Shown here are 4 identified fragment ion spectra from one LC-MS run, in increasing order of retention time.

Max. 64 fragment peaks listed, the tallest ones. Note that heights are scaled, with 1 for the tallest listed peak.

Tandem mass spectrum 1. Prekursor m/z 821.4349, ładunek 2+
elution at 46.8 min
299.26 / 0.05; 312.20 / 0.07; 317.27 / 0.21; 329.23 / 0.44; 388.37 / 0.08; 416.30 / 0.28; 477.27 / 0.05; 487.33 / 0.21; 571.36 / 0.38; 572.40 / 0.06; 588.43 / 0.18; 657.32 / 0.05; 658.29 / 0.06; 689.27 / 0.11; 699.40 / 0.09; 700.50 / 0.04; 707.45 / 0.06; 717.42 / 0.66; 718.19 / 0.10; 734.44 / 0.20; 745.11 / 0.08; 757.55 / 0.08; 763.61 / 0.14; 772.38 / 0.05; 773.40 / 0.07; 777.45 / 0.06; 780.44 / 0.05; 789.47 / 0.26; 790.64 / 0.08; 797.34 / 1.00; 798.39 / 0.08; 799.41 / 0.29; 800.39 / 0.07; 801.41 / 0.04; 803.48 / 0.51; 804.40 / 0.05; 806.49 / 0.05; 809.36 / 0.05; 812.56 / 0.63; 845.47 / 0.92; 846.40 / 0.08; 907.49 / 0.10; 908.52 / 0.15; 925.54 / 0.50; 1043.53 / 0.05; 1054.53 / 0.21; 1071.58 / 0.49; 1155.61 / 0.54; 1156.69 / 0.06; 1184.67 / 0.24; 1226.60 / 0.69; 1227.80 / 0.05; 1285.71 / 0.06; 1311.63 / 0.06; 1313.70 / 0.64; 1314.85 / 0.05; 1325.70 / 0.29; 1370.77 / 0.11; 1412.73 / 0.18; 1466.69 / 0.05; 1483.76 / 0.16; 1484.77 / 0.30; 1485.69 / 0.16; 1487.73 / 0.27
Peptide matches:
- (tmt)-SVATEQPELEGPR	0.99
Elemental formula: C67[13C]4H117N18[15N]O25 | Intensity explained: 71% | Backbone bonds with an ion: 10 of 12 | Species: Homo sapiens
Identified fragments:
299.26 / 0.05 [?]; 312.20 / 0.07 [y3-NH3]; 317.27 / 0.21 [b1]; 329.23 / 0.44 [y3]; 388.37 / 0.08 [a2]; 416.30 / 0.28 [b2]; 477.27 / 0.05 [?]; 487.33 / 0.21 [b3]; 571.36 / 0.38 [y5]; 572.40 / 0.06 [y5 M+1]; 588.43 / 0.18 [b4]; 657.32 / 0.05 [?]; 658.29 / 0.06 [?]; 689.27 / 0.11 [?]; 699.40 / 0.09 [b5-H2O]; 700.50 / 0.04 [?]; 707.45 / 0.06 [?]; 717.42 / 0.66 [b5]; 718.19 / 0.10 [?]; 734.44 / 0.20 [?]; 745.11 / 0.08 [?]; 757.55 / 0.08 [?]; 763.61 / 0.14 [?]; 772.38 / 0.05 [?]; 773.40 / 0.07 [?]; 777.45 / 0.06 [?]; 780.44 / 0.05 [y7-NH3]; 789.47 / 0.26 [?]; 790.64 / 0.08 [?]; 797.34 / 1.00 [y7]; 798.39 / 0.08 [y7 M+1]; 799.41 / 0.29 [?]; 800.39 / 0.07 [?]; 801.41 / 0.04 [?]; 803.48 / 0.51 [?]; 804.40 / 0.05 [?]; 806.49 / 0.05 [?]; 809.36 / 0.05 [?]; 812.56 / 0.63 [p-H2O++]; 845.47 / 0.92 [b6]; 846.40 / 0.08 [b6 M+1]; 907.49 / 0.10 [y8-H2O]; 908.52 / 0.15 [y8-NH3]; 925.54 / 0.50 [y8]; 1043.53 / 0.05 [a8]; 1054.53 / 0.21 [y9]; 1071.58 / 0.49 [b8]; 1155.61 / 0.54 [y10]; 1156.69 / 0.06 [?]; 1184.67 / 0.24 [b9]; 1226.60 / 0.69 [y11]; 1227.80 / 0.05 [?]; 1285.71 / 0.06 [a10]; 1311.63 / 0.06 [?]; 1313.70 / 0.64 [b10]; 1314.85 / 0.05 [b10 M+1]; 1325.70 / 0.29 [y12]; 1370.77 / 0.11 [b11]; 1412.73 / 0.18 [?]; 1466.69 / 0.05 [?]; 1483.76 / 0.16 [?]; 1484.77 / 0.30 [?]; 1485.69 / 0.16 [?]; 1487.73 / 0.27 [?]

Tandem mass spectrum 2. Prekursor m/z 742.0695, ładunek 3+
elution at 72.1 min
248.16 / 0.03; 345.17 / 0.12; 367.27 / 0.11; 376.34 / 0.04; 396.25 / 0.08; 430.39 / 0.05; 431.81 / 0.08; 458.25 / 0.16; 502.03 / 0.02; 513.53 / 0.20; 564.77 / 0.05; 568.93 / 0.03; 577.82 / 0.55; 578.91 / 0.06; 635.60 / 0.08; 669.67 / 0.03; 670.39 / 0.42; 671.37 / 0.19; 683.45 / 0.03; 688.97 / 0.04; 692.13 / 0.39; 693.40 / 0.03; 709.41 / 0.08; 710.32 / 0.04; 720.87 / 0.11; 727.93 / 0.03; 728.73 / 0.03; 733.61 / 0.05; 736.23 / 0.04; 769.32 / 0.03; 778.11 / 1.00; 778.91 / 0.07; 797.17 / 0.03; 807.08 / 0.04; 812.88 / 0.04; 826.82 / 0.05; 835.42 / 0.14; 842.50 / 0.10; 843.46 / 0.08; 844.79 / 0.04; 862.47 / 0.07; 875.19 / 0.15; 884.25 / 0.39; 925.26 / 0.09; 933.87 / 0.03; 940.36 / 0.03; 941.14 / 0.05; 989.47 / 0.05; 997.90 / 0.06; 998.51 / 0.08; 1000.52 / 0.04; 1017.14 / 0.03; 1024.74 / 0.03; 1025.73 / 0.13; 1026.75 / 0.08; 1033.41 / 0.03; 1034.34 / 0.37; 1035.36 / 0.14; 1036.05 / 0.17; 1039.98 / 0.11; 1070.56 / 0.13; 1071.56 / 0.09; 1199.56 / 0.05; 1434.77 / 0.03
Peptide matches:
- (tmt)-DLPN(deam)GDIDEYEK(tmt)K(tmt)	0.98
Elemental formula: C90[13C]12H161N18[15N]3O33 | Intensity explained: 69% | Backbone bonds with an ion: 11 of 12 | Species: Homo sapiens
Identified fragments:
248.16 / 0.03 [?]; 345.17 / 0.12 [b1]; 367.27 / 0.11 [y2++]; 376.34 / 0.04 [y1]; 396.25 / 0.08 [?]; 430.39 / 0.05 [a2]; 431.81 / 0.08 [y3++]; 458.25 / 0.16 [b2]; 502.03 / 0.02 [?]; 513.53 / 0.20 [y4++]; 564.77 / 0.05 [?]; 568.93 / 0.03 [?]; 577.82 / 0.55 [y5++]; 578.91 / 0.06 [?]; 635.60 / 0.08 [y6++]; 669.67 / 0.03 [?]; 670.39 / 0.42 [b4]; 671.37 / 0.19 [b4 M+1]; 683.45 / 0.03 [?]; 688.97 / 0.04 [?]; 692.13 / 0.39 [y7++]; 693.40 / 0.03 [?]; 709.41 / 0.08 [b5-H2O]; 710.32 / 0.04 [?]; 720.87 / 0.11 [?]; 727.93 / 0.03 [?]; 728.73 / 0.03 [?]; 733.61 / 0.05 [y2]; 736.23 / 0.04 [p-H2O+++]; 769.32 / 0.03 [?]; 778.11 / 1.00 [y9++]; 778.91 / 0.07 [?]; 797.17 / 0.03 [?]; 807.08 / 0.04 [?]; 812.88 / 0.04 [?]; 826.82 / 0.05 [?]; 835.42 / 0.14 [y10++]; 842.50 / 0.10 [b6]; 843.46 / 0.08 [?]; 844.79 / 0.04 [?]; 862.47 / 0.07 [y3]; 875.19 / 0.15 [y11-H2O++]; 884.25 / 0.39 [y11++]; 925.26 / 0.09 [b12++]; 933.87 / 0.03 [?]; 940.36 / 0.03 [?]; 941.14 / 0.05 [?]; 989.47 / 0.05 [?]; 997.90 / 0.06 [?]; 998.51 / 0.08 [?]; 1000.52 / 0.04 [?]; 1017.14 / 0.03 [?]; 1024.74 / 0.03 [?]; 1025.73 / 0.13 [y4]; 1026.75 / 0.08 [y4 M+1]; 1033.41 / 0.03 [?]; 1034.34 / 0.37 [?]; 1035.36 / 0.14 [?]; 1036.05 / 0.17 [?]; 1039.98 / 0.11 [?]; 1070.56 / 0.13 [b8]; 1071.56 / 0.09 [b8 M+1]; 1199.56 / 0.05 [b9]; 1434.77 / 0.03 [?]

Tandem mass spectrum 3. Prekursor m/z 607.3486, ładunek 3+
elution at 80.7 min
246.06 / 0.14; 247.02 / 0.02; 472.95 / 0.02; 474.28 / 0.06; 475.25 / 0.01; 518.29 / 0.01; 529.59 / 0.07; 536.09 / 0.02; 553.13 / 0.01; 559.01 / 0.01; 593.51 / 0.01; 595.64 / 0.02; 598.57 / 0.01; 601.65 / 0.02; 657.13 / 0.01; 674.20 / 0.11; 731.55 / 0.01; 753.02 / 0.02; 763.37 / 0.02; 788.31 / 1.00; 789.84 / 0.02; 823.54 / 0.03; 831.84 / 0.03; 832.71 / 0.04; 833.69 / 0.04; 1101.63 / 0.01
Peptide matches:
- (tmt)-EDLK(tmt)LPASFDAR	0.99
Elemental formula: C76[13C]8H136N18[15N]2O24 | Intensity explained: 82% | Backbone bonds with an ion: 4 of 11 | Species: Homo sapiens
Identified fragments:
246.06 / 0.14 [y2]; 247.02 / 0.02 [?]; 472.95 / 0.02 [?]; 474.28 / 0.06 [b2]; 475.25 / 0.01 [b2 M+1]; 518.29 / 0.01 [?]; 529.59 / 0.07 [b5++]; 536.09 / 0.02 [?]; 553.13 / 0.01 [?]; 559.01 / 0.01 [?]; 593.51 / 0.01 [?]; 595.64 / 0.02 [?]; 598.57 / 0.01 [?]; 601.65 / 0.02 [?]; 657.13 / 0.01 [?]; 674.20 / 0.11 [y10++]; 731.55 / 0.01 [?]; 753.02 / 0.02 [?]; 763.37 / 0.02 [y7]; 788.31 / 1.00 [b10++]; 789.84 / 0.02 [?]; 823.54 / 0.03 [b11++]; 831.84 / 0.03 [?]; 832.71 / 0.04 [?]; 833.69 / 0.04 [?]; 1101.63 / 0.01 [?]

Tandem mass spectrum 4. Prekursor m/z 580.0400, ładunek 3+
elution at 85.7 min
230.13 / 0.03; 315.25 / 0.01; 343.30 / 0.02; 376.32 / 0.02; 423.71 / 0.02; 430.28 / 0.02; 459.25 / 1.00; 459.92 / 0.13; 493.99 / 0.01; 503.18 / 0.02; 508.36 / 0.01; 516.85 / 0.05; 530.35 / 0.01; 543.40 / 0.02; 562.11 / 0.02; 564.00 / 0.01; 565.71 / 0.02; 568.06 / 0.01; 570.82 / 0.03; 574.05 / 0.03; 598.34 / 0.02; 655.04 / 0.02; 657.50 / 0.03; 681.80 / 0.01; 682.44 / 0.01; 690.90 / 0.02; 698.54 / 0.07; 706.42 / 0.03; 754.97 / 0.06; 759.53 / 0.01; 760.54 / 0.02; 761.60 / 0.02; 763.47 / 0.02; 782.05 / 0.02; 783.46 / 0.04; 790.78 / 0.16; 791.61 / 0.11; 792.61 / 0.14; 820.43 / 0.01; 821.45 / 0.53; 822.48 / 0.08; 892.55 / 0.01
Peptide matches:
- (tmt)-LSIYN(deam)ALK(tmt)K(tmt)	0.98
Elemental formula: C73[13C]12H143N14[15N]3O20 | Intensity explained: 64% | Backbone bonds with an ion: 6 of 8 | Species: Homo sapiens
Identified fragments:
230.13 / 0.03 [?]; 315.25 / 0.01 [?]; 343.30 / 0.02 [?]; 376.32 / 0.02 [y1]; 423.71 / 0.02 [?]; 430.28 / 0.02 [?]; 459.25 / 1.00 [y4++]; 459.92 / 0.13 [?]; 493.99 / 0.01 [?]; 503.18 / 0.02 [?]; 508.36 / 0.01 [?]; 516.85 / 0.05 [y5++]; 530.35 / 0.01 [?]; 543.40 / 0.02 [b3]; 562.11 / 0.02 [?]; 564.00 / 0.01 [?]; 565.71 / 0.02 [?]; 568.06 / 0.01 [?]; 570.82 / 0.03 [?]; 574.05 / 0.03 [p-H2O+++]; 598.34 / 0.02 [?]; 655.04 / 0.02 [?]; 657.50 / 0.03 [?]; 681.80 / 0.01 [?]; 682.44 / 0.01 [?]; 690.90 / 0.02 [?]; 698.54 / 0.07 [y8++]; 706.42 / 0.03 [b4]; 754.97 / 0.06 [?]; 759.53 / 0.01 [?]; 760.54 / 0.02 [?]; 761.60 / 0.02 [?]; 763.47 / 0.02 [?]; 782.05 / 0.02 [?]; 783.46 / 0.04 [?]; 790.78 / 0.16 [?]; 791.61 / 0.11 [?]; 792.61 / 0.14 [?]; 820.43 / 0.01 [?]; 821.45 / 0.53 [b5]; 822.48 / 0.08 [b5 M+1]; 892.55 / 0.01 [b6]

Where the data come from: Material from Homo sapiens was analysed. Conditions of this sample: fraction: 5. Peptides were generated by digestion with trypsin. Acquisition: CID on Orbitrap Fusion Lumos. Low-resolution MS/MS; allow 0.5 m/z on fragment masses.